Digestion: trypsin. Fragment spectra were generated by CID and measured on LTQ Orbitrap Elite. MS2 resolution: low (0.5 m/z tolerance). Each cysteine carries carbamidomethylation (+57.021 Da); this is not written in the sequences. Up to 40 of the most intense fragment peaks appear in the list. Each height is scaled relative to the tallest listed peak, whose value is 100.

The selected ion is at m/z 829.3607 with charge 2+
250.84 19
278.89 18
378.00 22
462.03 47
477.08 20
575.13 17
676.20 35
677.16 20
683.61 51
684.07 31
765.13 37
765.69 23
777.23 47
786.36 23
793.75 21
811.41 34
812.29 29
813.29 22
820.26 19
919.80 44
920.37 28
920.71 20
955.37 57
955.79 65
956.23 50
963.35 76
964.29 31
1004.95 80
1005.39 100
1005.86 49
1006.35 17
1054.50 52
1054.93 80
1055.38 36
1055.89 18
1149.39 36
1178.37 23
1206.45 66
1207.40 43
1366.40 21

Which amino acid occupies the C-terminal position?
Lysine, symbol K.

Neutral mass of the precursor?
1656.707 Da, found by subtracting 1.00728 from the m/z and multiplying the difference by 2.

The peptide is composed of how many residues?
Its length is 15 residues.

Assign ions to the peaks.
462.03 [y4]; 575.13 [y5 +L]; 676.20 [y6 +T]; 777.23 [y7 +T]; 963.35 [y8 +W]; 1149.39 [y10 +GE]; 1206.45 [y11 +G]; 1366.40 [y12 +C]; 683.61 [y12^2+]; 765.13 [y13^2+ +Y]; 793.75 [y14^2+ +G]; 1178.37 [b11-H2O]; 820.26 [precursor-H2O^2+]; 677.16 [y6 M+1]; 964.29 [y8 M+1]; 1207.40 [y11 M+1]

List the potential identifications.
AGYCGGEWTTLGEEK [firm, 99%]

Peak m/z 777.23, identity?
The peak at m/z 777.23 belongs to y7, i.e. the last 7 residues (TTLGEEK), charge 1+.

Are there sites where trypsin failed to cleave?
No missed cleavages.

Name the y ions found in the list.
y4, y5, y6, y7, y8, y10, y11, y12, y13 and y14.

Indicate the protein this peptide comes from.
Adenylate cyclase (A4A59_32630, A0A154I9A1, Rhizobium leguminosarum), residues 372 to 386; number of other genes with the same peptide: 17.